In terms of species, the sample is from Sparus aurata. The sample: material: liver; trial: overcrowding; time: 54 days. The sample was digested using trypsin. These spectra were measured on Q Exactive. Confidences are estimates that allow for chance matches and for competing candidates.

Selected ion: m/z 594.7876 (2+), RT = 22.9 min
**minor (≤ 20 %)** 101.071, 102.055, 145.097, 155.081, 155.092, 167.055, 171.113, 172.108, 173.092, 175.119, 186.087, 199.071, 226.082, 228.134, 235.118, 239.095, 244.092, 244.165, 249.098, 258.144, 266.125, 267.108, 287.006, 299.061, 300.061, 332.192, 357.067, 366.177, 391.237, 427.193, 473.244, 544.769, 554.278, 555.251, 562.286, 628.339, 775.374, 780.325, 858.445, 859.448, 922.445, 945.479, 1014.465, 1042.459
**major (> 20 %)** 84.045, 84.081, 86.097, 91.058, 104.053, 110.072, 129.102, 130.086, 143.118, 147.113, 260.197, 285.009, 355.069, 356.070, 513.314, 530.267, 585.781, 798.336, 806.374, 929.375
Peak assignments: 84.045 -> immonium E-H2O; 84.081 -> immonium K-NH3; 86.097 -> immonium L/I; 102.055 -> a1+; 104.053 -> immonium M; 129.102 -> y1-H2O+; 130.086 -> y1-NH3+; 147.113 -> y1+; 226.082 -> b2-H2O+; 244.092 -> b2+; 260.197 -> y2+; 391.237 -> y3+; 473.244 -> y8++; 530.267 -> y9++; 555.251 -> internal PRGED; 585.781 -> precursor-H2O++; 780.325 -> b7-H2O+; 798.336 -> b7+; 929.375 -> b8+; 945.479 -> y8+; 1014.465 -> a9+; 1042.459 -> b9+
Peptide matches:
1. ENPRGEDMIK | 45%
2. ENPRGEDIMK | 30%
3. something unlisted | 25%
The peaks leave doubt about the order of one residue pair.
Neutral mass: 1187.561 Da